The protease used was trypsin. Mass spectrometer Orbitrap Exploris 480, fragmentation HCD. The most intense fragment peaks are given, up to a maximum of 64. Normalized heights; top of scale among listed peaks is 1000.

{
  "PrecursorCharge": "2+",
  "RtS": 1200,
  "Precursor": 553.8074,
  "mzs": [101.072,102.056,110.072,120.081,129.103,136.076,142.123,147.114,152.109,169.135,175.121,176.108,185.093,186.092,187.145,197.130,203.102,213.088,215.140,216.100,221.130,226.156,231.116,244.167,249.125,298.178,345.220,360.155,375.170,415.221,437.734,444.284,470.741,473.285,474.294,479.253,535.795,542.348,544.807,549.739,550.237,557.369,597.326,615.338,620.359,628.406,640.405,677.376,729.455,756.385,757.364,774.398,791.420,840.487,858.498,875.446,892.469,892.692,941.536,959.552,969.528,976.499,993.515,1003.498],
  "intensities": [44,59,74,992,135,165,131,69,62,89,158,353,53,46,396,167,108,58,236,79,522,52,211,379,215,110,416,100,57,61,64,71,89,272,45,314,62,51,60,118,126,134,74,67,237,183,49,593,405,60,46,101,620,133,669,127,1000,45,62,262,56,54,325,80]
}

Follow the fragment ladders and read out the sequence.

The 2+ precursor at m/z 553.8074 corresponds to a neutral mass of 1105.600 Da.

From the C-terminus, the y series, with water plus one proton (19.018) as its origin:
y1 175.121: +156.103 = R
y(n) 473.285: +298.164 = unidentified residues
y(n) 620.359: +147.074 = F
y(n) 677.376: +57.017 = G
y(n) 791.420: +114.044 = N
y(n) 892.469: +101.049 = T
y(n) 993.515: +101.046 = T
Last y -> MH+ (whole peptide): 113.09 = L/I

So far the sequence reads LTTNGF{298.164}R, with masses in place of the unread parts. Each L may be isoleucine.

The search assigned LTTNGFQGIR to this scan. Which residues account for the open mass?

The gap of 298.164 is QGI, calculated 298.164.
Peptide mass: 1105.588 Da (calculated).

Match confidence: high, 99%
Explained peaks: 892.469: y8 | 120.081: Imm-F | 791.420: y7 | 677.376: y6 | 187.145: a2 | 993.515: y9 | 473.285: y4 | 620.359: y5 | 215.140: b2 | 197.130: b2-18 | 175.121: y1 | 875.446: y8-17 | 298.178: b3-18 | 203.102: internal-TT | 774.398: y7-17 | 216.100: internal-TN | 437.734: y8-18(2+) | 976.499: y9-17 | 185.093: internal-TT-18 | 101.072: Imm-Q